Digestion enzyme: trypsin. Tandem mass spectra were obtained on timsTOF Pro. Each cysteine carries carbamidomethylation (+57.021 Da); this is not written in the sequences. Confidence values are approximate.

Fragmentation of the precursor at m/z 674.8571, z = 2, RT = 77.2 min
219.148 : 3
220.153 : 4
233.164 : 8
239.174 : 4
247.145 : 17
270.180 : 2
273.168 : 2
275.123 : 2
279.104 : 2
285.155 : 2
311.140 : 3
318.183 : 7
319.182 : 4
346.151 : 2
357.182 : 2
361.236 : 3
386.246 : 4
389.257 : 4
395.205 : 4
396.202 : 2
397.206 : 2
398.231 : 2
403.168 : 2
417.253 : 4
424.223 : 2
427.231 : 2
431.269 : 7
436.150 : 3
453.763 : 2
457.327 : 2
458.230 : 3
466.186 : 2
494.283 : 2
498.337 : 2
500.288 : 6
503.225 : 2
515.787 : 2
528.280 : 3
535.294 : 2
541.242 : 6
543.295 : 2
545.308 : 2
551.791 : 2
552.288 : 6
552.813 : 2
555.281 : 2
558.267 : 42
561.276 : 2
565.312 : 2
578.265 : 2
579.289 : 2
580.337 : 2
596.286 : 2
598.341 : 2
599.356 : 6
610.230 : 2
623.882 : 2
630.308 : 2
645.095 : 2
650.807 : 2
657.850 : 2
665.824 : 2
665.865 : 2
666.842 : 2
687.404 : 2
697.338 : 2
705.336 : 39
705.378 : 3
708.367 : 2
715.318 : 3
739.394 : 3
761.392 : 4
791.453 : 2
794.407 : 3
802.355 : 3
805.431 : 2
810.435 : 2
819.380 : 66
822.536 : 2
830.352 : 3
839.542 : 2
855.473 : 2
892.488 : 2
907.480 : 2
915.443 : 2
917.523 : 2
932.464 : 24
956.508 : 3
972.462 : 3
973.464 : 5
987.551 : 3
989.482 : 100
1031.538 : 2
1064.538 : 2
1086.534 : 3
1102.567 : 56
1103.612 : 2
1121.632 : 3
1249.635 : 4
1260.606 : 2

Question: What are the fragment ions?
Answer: a2 at 219.148, b2 at 247.145, internal-GLN at 285.155, internal-FY at 311.140, internal-FLG at 318.183, a4 at 389.257, y3 at 395.205, b4 at 417.253, internal-FLGL at 431.269, y7-NH3++ at 458.230, y4-NH3 at 541.242, y9++ at 551.791, y4 at 558.267, y5 at 705.336, b7 at 791.453, y6-NH3 at 802.355, y6 at 819.380, y7-NH3 at 915.443, y7 at 932.464, y8-NH3 at 972.462, y8 at 989.482, y9 at 1102.567, y10 at 1249.635

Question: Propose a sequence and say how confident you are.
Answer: VFLGLNFYGYR
ID confidence: firm, 99%